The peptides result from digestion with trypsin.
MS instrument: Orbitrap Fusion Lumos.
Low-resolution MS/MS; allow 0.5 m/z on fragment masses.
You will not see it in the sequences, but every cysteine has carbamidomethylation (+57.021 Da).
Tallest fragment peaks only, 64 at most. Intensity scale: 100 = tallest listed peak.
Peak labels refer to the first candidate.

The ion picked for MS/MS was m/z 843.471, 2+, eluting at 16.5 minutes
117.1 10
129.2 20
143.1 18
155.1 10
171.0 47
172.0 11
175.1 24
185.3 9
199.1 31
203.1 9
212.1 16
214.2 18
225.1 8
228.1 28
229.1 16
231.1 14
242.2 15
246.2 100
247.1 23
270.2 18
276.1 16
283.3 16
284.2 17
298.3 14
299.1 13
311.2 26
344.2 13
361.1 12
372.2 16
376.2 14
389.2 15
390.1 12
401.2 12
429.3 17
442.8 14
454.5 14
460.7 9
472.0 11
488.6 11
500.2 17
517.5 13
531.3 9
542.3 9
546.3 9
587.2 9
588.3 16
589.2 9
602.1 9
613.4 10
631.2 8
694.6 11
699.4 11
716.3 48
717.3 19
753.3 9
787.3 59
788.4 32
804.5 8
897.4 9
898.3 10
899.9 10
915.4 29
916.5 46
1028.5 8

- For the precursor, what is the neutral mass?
  1684.927 Da, obtained as 2 × (m/z − 1.00728).

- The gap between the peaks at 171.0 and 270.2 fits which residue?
  Spacing 99.2 -> valine (V), residue mass 99.1.

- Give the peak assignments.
  y1 +R = 175.1 | y2 +A = 246.2 | y3 +D = 361.1 | y5 +QV = 588.3 | y7 +GA = 716.3 | y8 +A = 787.3 | y9 +Q = 915.4 | y10 +L = 1028.5 | b2 +GL = 171.0 | b3 +V = 270.2 | y2-H2O = 228.1 | y7-NH3 = 699.4 | y9-H2O = 897.4 | a2 = 143.1 | a3 = 242.2 | y7 iso1 = 717.3 | y8 iso1 = 788.4

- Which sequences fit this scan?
  GLVQFLLQAGAQVDAR
Confidence: confident

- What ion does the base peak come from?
  m/z 246.2 is labelled y2, which refers to the last 2 residues (AR), charge 1+.

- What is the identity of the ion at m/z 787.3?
  Peak m/z 787.3 -> y8: the last 8 residues (AGAQVDAR), charge 1+.